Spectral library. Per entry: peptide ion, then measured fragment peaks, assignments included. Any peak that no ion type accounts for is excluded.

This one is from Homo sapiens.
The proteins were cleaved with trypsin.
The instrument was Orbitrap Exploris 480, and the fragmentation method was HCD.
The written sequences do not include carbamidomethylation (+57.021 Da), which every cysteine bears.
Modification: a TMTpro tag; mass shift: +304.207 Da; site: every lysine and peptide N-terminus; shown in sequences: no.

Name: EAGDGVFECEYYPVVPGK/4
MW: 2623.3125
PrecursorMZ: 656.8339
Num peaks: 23
120.081 902 immonium F
136.076 688 immonium Y
169.133 264 int. PV-CO
197.128 347 int. PV
244.093 224 int. AGD
277.118 161 int. FE
290.080 193 int. EC
301.114 401 int. AGDG
303.200 749 y3 2+
305.214 193 intact tag
406.262 95 a1
434.257 207 b1
451.319 687 y1
453.142 111 int. CEY
505.295 119 b2
508.341 624 y2
605.394 999 y3
677.342 257 b4
734.363 706 b5
805.437 152 a6
833.431 707 b6
980.501 165 b7
1109.542 130 b8
Reliability: firm, 99%

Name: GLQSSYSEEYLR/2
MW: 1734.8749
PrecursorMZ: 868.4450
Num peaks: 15
112.087 129 immonium R-NH3
136.076 444 immonium Y
158.092 160 y1-NH3
175.119 999 y1
305.214 621 intact tag
362.236 206 b1
447.324 103 a2
451.267 261 y3
475.321 163 b2
580.309 279 y4
603.378 186 b3
1046.476 98 y8
1133.511 185 y9
1261.566 102 y10
1285.625 102 b9
Reliability: firm, 99%

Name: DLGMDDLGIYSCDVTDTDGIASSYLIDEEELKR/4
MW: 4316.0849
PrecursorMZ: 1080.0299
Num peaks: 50
136.076 510 immonium Y
143.118 70 int. LG-CO
171.113 48 int. LG
175.119 116 y1
201.123 52 int. VT
217.082 94 int. TD
223.108 61 int. YS-CO
248.070 100 int. SC
251.103 112 int. YS
274.103 65 int. TDG
276.065 238 int. CD
286.140 55 int. DLG
305.214 64 intact tag
363.097 288 int. SCD
375.133 77 int. CDV
389.130 66 int. DTDG
420.241 227 b1
462.165 46 int. SCDV
526.160 170 int. YSCD
533.325 153 b2
554.320 89 y6 2+
590.347 283 b3
720.505 68 y3
721.387 153 b4
724.917 46 y9 2+
836.414 183 b5
849.550 53 y4
849.966 78 y11 2+
893.481 134 y12 2+
928.999 278 y13 2+
951.441 887 b6
978.590 64 y5
1014.052 177 y15 2+
1064.525 251 b7
1071.566 69 y16 2+
1107.633 174 y6
1121.546 999 b8
1122.091 87 y17 2+
1179.605 57 y18 2+
1206.636 109 a9
1222.660 212 y7
1230.127 96 y19 2+
1234.631 386 b9
1335.745 150 y8
1397.694 103 b10
1448.828 110 y9
1611.895 60 y10
1698.922 53 y11
1785.956 85 y12
1856.994 84 y13
Reliability: firm, 99%

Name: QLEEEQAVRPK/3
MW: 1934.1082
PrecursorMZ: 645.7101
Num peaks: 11
274.690 50 y2 2+
305.214 111 intact tag
433.273 35 b1
451.320 999 y1
546.357 16 b2
548.373 795 y2
675.400 16 b3
687.447 17 y3-NH3
804.442 20 b4
1389.772 20 y9
1502.851 16 y10
Reliability: firm, 99%